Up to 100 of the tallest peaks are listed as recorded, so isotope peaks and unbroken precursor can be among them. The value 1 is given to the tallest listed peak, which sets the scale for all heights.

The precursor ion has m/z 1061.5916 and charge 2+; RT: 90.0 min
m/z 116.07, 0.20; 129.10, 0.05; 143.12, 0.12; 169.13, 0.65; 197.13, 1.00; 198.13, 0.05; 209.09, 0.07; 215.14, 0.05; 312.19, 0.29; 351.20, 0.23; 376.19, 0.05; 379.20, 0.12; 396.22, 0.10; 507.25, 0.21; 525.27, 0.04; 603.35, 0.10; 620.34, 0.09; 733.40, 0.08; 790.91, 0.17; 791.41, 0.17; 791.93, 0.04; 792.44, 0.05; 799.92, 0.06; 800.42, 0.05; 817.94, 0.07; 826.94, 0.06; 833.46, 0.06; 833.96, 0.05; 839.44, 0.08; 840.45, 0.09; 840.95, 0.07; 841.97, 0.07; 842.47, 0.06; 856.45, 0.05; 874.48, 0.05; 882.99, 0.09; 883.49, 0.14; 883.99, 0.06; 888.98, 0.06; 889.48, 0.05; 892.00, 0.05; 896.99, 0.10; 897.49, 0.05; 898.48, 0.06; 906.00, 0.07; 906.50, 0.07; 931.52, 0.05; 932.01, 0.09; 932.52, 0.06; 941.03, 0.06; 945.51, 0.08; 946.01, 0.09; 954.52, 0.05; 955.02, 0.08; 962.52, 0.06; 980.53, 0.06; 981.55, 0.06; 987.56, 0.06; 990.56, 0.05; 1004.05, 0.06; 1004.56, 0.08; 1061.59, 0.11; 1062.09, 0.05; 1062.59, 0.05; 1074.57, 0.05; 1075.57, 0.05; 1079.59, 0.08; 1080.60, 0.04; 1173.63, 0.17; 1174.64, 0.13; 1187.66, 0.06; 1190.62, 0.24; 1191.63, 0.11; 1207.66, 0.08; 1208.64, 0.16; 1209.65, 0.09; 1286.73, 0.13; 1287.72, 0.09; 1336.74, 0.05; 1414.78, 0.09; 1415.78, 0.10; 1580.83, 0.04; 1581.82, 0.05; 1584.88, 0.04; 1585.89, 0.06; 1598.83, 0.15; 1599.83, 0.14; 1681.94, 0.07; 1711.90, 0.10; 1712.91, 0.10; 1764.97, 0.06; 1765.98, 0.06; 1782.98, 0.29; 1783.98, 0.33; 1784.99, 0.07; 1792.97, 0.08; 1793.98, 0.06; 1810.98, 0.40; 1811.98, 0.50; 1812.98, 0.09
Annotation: y1 = 116.07, y2 = 215.14, y3 = 312.19, b5 = 525.27, b8 = 980.53, b9 = 1079.59, b10 = 1208.64, b11 = 1336.74, b13 = 1598.83, b13^2 = 799.92, b14 = 1711.90, b14^2 = 856.45, b15 = 1810.98, b15^2 = 906.00, b16^2 = 954.52, b17^2 = 1004.05, y2-18 = 197.13, b2-18 = 209.09, b4-18 = 379.20, b5-18 = 507.25, b6-18 = 620.34, b8-18 = 962.52, b10-18 = 1190.62, b12-18^2 = 733.40, b13-18 = 1580.83, b13-17 = 1581.82, b13-18^2 = 790.91, b15-18 = 1792.97, b15-18^2 = 896.99, b16-18^2 = 945.51, a15 = 1782.98, p^2 = 1061.59, internal-FDL = 376.19, internal-PGLQ = 396.22, y2-18 iso1 = 198.13, b13-18^2 iso1 = 791.41, b13^2 iso1 = 800.42, b15-18^2 iso1 = 897.49, b15^2 iso1 = 906.50, b16-18^2 iso1 = 946.01, b16^2 iso1 = 955.02, b17^2 iso1 = 1004.56, p^2 iso1 = 1062.09, p^2 iso2 = 1062.59, b9 iso1 = 1080.60, b10-18 iso1 = 1191.63, b10 iso1 = 1209.65, b13 iso1 = 1599.83, b14 iso1 = 1712.91, a15 iso1 = 1783.98, a15 iso2 = 1784.99, b15-18 iso1 = 1793.98, b15 iso1 = 1811.98, b15 iso2 = 1812.98
Ranking:
* EPGLQIWRVEKFDLVPVP (moderate, 80%)
* EPLGQIWRVEKFDLVPVP (very weak, 15%)
Observed mass: 2121.169 Da

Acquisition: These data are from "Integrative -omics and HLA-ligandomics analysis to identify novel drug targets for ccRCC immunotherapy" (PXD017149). The analysed material came from Homo sapiens. The sample: material: tumor tissue; clinical group: clear cell renal cell carcinoma; extract: HLA class II peptides (Tü39 and L243 immunoprecipitation). The peptides were measured without protease digestion. Tandem mass spectra were obtained on LTQ Orbitrap by means of HCD fragmentation.